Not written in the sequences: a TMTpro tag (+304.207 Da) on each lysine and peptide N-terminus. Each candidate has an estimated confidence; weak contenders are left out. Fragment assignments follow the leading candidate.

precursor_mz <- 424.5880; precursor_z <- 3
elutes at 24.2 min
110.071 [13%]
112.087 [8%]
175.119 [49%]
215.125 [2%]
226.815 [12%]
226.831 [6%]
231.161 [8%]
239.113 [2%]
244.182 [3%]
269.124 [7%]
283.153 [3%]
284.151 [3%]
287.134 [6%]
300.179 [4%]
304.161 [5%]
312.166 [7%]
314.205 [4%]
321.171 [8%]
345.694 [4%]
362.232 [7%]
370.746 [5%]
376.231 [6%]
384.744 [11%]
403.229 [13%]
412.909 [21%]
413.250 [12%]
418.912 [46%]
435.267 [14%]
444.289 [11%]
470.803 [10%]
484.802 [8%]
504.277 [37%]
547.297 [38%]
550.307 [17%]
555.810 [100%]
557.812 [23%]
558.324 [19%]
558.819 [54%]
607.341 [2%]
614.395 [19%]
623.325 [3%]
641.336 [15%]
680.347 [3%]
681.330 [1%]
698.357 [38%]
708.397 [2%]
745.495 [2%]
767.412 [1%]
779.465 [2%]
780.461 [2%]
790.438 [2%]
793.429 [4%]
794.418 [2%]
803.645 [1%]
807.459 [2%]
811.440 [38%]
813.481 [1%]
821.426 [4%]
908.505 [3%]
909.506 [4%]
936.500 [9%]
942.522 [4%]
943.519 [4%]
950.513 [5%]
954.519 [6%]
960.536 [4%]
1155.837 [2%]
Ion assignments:
mz,ion
175.12,y(1) +R
304.16,y(2) +E
403.23,y(3) +V
504.28,y(4) +T
641.34,y(5) +H
321.17,y(5)^2+
698.36,y(6) +G
811.44,y(7) +I
231.16,b(1)^2+ +R
384.74,b(4)^2+ +IGH
435.27,b(5)^2+ +T
484.80,b(6)^2+ +V
287.13,y(2)-17
623.33,y(5)-18
312.17,y(5)-18^2+
680.35,y(6)-18
681.33,y(6)-17
793.43,y(7)-18
794.42,y(7)-17
614.40,b(3)-17
376.23,b(4)-17^2+
418.91,precursor-17^3+
239.11,internal-HT
110.07,immonium H
112.09,immonium R-17
Putative IDs: {"RIGHTVER": 0.99}
Molecular formula: C48[13C]7H95N17[15N]2O15 | Matched intensity: 46% | Bonds covered: 7 of 7 | Stretches of unproven order: none

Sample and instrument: Digested with trypsin. MS instrument: Orbitrap Fusion Lumos.